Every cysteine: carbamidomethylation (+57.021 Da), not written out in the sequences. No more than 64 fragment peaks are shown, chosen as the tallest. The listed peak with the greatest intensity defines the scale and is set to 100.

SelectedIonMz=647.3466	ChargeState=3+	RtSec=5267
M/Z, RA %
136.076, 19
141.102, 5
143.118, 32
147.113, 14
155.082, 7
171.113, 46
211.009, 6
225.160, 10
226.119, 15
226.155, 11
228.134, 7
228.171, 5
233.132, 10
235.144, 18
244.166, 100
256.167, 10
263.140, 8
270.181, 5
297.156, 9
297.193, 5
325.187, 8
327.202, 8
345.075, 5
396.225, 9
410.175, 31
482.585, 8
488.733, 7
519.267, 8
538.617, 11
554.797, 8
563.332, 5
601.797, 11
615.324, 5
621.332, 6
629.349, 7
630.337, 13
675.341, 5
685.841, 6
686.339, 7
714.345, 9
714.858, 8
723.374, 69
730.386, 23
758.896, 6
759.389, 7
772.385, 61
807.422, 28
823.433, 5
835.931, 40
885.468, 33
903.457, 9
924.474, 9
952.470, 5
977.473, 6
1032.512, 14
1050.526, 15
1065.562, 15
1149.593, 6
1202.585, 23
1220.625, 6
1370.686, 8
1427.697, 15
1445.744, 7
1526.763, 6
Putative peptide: VAVGPAPQAVFSNSKQDPK
Chance of being right: 0.99
Also possible: none in contention
PTMs: none | Molecular formula: C86H138N24O27 | Calculated mass: 1939.0163 Da | Matched intensity: 54% | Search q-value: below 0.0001 | Taxon: Mus musculus | Measured neutral mass: 1939.018 Da
Identified fragments: y1 (147.113) | y2 (244.166) | y8 (903.457) | y9 (1050.526) | y10 (1149.593) | y11 (1220.625) | y13 (1445.744) | y13^2 (723.374) | y14^2 (758.896) | y15^2 (807.422) | y16^2 (835.931) | y17^2 (885.468) | b2 (171.113) | b3 (270.181) | b4 (327.202) | y2-H2O (226.155) | y9-H2O (1032.512) | y13-NH3^2 (714.858) | a2 (143.118) | int GP (155.082) | int PQ (226.119) | int AVG (228.134) | int APQ (297.156) | int AVGP (325.187) | int PQAV (396.225)

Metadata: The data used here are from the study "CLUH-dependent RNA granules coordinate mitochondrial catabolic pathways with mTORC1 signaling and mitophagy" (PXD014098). Biological source: Mus musculus. The sample: material: primary hepatocytes; genotype: liver-specific Cluh knockout. The peptides come from proteins digested with trypsin. Instrument = Q Exactive; fragmentation = HCD.